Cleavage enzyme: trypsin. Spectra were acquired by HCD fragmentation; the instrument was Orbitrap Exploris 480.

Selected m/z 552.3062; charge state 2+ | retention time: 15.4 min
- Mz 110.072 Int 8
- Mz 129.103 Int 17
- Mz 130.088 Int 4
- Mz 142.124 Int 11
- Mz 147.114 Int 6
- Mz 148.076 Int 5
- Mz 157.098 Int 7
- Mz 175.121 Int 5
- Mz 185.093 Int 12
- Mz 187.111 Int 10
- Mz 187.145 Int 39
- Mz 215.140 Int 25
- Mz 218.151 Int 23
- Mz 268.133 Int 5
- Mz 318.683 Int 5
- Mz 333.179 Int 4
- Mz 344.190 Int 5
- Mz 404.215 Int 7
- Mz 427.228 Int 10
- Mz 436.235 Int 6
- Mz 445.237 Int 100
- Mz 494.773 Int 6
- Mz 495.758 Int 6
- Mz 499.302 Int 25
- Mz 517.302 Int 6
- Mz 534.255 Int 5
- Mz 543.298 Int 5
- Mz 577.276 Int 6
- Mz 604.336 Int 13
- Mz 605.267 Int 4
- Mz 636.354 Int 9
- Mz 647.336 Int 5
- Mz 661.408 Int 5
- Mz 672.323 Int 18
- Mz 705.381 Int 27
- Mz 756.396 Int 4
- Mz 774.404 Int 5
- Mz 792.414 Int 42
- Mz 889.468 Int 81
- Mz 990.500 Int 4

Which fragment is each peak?
147.114 = y1+ +K, 218.151 = y2+ +A, 333.179 = y3+ +D, 404.215 = y4+ +A, 517.302 = y5+ +L, 604.336 = y6+ +S, 705.381 = y7+ +T, 792.414 = y8+ +S, 889.468 = y9+ +P, 445.237 = y9++, 495.758 = y10++ +T, 215.140 = b2+ +IT, 129.103 = y1-H2O+, 130.088 = y1-NH3+, 344.190 = y7-H2O++, 774.404 = y8-H2O+, 436.235 = y9-H2O++, 187.145 = a2+, 543.298 = prec-H2O++, 157.098 = PS-CO internal, 185.093 = PS internal

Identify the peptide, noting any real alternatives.
ITPSTSLADAK
P(correct): 99%

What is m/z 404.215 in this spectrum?
m/z 404.215 = y4+; the last 4 residues (ADAK), charge 1+.

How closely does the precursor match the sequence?
The calculated value is m/z 552.3008, and the resulting error is +9.8 ppm.